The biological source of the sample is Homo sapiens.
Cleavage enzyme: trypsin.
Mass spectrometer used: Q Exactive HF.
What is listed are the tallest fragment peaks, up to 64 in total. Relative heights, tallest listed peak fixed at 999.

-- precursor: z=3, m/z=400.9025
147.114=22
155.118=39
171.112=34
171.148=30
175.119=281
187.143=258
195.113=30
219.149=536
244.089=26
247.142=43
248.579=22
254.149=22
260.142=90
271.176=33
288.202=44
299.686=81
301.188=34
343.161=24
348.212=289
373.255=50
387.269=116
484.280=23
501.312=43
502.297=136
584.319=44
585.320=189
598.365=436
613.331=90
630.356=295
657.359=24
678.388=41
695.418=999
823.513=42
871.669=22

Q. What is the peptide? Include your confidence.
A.
1. FVMKPPQVVR | secure

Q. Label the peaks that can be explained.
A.
175.119  y1
373.255  y3
501.312  y4
598.365  y5
299.686  y5^2
695.418  y6
348.212  y6^2
823.513  y7
247.142  b2
678.388  y6-17
585.320  b5-18
219.149  a2
195.113  internal PP
260.142  internal MK

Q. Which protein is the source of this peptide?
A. Eukaryotic translation initiation factor 2 subunit 2 (EIF2S2, P20042), residues 202 to 211.

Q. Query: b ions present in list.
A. b2.

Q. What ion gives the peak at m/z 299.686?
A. Ion: y5^2. m/z: 299.686. Corresponds to the last 5 residues (PQVVR), charge 2+.

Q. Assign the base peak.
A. For m/z 695.418, the assignment is y6: the last 6 residues (PPQVVR), charge 1+.